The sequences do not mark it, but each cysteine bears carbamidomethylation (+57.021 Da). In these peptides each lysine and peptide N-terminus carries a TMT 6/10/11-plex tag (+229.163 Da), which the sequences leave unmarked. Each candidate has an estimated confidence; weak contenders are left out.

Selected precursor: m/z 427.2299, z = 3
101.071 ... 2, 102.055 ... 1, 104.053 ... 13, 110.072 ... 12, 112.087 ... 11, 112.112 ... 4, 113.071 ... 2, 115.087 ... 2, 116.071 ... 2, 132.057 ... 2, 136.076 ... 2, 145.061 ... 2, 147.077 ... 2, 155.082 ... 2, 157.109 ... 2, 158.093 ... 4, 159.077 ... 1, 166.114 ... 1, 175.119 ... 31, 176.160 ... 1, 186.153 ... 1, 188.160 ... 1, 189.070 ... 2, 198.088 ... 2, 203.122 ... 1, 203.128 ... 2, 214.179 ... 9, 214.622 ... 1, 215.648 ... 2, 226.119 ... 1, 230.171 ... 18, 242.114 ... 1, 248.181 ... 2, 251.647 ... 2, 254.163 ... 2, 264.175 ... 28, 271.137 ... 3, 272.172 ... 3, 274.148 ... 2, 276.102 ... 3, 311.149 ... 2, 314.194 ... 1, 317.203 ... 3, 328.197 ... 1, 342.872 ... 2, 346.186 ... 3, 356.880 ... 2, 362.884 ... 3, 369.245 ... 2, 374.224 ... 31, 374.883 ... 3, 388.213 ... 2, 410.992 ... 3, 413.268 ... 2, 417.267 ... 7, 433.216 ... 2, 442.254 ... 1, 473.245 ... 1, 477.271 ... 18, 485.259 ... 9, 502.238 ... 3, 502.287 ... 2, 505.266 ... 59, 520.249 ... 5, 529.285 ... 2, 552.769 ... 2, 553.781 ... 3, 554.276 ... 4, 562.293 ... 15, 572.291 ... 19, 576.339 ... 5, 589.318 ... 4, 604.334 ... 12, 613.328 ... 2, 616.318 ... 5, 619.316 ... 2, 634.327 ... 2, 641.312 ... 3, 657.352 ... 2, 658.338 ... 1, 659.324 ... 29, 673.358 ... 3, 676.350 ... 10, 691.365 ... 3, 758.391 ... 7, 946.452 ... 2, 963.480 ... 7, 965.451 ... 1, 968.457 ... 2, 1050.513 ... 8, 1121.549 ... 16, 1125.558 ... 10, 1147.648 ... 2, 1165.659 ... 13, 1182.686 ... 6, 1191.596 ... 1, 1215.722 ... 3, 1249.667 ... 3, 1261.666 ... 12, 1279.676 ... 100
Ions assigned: 175.119 = y1+, 166.114 = y2++, 502.287 = y4+, 251.647 = y4++, 589.318 = y5+, 676.350 = y6+, 388.213 = y7++, 963.480 = y9+, 317.203 = b1+, 374.224 = b2+, 505.266 = b3+, 604.334 = b4+, 691.365 = b5+, 157.109 = y1-H2O+, 158.093 = y1-NH3+, 314.194 = y2-NH3+, 214.622 = y3-NH3++, 485.259 = y4-NH3+, 572.291 = y5-NH3+, 658.338 = y6-H2O+, 659.324 = y6-NH3+, 758.391 = y7-NH3+, 946.452 = y9-NH3+, 673.358 = b5-H2O+, 477.271 = a3+, 576.339 = a4+, 1279.676 = parent+, 145.061 = int. SG, 189.070 = int. GM, 104.053 = M immonium, 112.087 = R-NH3 immonium, 230.171 = intact tag
Rank 1: SGMVSSGNRR (confidence 99%)
Modifications: only the fixed ones
Calculated monoisotopic mass: 1278.6666 Da
Intensity explained: 61%
Bonds covered: 8 of 9
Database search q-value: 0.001
Protein: Arylsulfatase F (ARSF, P54793)
Location: 94-103
Organism: Homo sapiens
Precursor neutral mass: 1278.668 Da
Order not fixed by the main ion series: G7-N8

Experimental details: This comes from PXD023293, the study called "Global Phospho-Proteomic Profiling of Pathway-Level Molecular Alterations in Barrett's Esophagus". Species sampled: Homo sapiens. Recorded for this sample: material: esophageal biopsy; multiplexed: Barrett's esophagus, paired adjacent normal and non-Barrett's control biopsies. Digestion was done with trypsin. The instrument was Q Exactive HF-X. The software merged each recognised isotope cluster into one peak at charge 1.